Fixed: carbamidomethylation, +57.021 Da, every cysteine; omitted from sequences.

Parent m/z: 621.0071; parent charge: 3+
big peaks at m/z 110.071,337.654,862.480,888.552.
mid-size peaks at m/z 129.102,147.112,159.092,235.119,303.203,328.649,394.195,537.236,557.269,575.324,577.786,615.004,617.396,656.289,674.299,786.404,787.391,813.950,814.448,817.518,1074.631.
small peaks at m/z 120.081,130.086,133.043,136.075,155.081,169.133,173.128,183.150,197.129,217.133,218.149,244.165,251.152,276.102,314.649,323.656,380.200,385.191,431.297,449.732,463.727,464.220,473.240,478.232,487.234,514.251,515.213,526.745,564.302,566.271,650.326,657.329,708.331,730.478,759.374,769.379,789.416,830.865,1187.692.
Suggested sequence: HPGTSGHLWASLSVKGVK
Estimated confidence: high, 99%
PTMs: none; Formula: C84H133N25O23; Monoisotopic mass: 1860.0006 Da; Matched intensity: 76%; Backbone bonds with an ion: 12 of 17; Order not shown by the fragments: G3-G6, S13-V14, G16-V17
Peak annotations:
  147.112 y1
  303.203 y3
  431.297 y4
  617.396 y6
  730.478 y7
  817.518 y8
  888.552 y9
  1074.631 y10
  813.950 y16^2
  862.480 y17^2
  575.324 y17^3
  235.119 b2
  537.236 b6
  674.299 b7
  337.654 b7^2
  787.391 b8
  394.195 b8^2
  487.234 b9^2
  566.271 b11^2
  129.102 y1-18
  130.086 y1-17
  656.289 b7-18
  328.649 b7-18^2
  769.379 b8-18
  385.191 b8-18^2
  478.232 b9-18^2
  557.269 b11-18^2
  657.329 b13-18^2
  615.004 parent-18^3
  155.081 int. PG
  251.152 int. HL
  110.071 Imm-H
  159.092 Imm-W
  814.448 y16^2 iso1

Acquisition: Conditions of this sample: run type: standard. Fragmentation: HCD. Source: synthetic peptides.